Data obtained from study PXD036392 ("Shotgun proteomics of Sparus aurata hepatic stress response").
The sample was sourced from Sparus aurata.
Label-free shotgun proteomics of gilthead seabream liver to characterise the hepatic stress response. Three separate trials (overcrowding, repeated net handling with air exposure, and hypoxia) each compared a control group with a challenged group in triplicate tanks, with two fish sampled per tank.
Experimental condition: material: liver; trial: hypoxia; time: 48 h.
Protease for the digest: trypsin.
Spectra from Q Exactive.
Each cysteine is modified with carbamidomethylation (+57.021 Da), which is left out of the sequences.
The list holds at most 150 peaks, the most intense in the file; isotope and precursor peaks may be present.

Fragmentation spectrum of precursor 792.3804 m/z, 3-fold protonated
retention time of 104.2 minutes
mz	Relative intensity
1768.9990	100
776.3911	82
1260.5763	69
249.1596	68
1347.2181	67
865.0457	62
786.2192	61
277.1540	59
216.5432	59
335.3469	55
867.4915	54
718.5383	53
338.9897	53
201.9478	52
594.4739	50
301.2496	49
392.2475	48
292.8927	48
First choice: LYQLMVEHTPEEENLDWTK
Chance of being right: 60%
Precursor neutral mass: 2374.119 Da
Peak annotations:
249.16 → a2
277.15 → b2
776.39 → y6
1260.58 → y10